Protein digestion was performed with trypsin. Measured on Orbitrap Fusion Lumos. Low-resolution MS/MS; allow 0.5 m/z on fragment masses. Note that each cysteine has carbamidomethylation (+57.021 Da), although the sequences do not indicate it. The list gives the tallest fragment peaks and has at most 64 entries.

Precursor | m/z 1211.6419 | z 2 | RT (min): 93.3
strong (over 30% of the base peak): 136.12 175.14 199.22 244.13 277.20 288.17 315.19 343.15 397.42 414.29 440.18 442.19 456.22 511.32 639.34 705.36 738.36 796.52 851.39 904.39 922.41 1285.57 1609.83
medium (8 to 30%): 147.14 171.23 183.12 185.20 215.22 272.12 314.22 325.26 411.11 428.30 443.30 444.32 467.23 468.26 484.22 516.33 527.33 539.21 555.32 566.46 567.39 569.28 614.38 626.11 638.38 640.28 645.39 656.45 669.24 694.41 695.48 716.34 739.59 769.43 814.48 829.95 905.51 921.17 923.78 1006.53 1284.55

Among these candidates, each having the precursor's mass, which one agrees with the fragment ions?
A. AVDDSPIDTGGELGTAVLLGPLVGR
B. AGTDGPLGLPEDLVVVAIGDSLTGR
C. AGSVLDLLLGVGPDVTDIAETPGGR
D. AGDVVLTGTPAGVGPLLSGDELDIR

D fits best. Matched fragment ions of the b and y series: 5 for A, 4 for B, 5 for C and 12 for D.

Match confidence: firm
Interpreted peaks: 175.14 is y1; 244.13 is b3; 288.17 is y2; 315.19 is a4; 325.26 is b4-H2O; 343.15 is b4; 442.19 is b5; 443.30 is b5 isotope; 516.33 is y4; 527.33 is a6; 555.32 is b6; 638.38 is b7-H2O; 645.39 is y5; 656.45 is b7; 814.48 is b9; 904.39 is y8; 905.51 is y8 isotope; 1284.55 is y12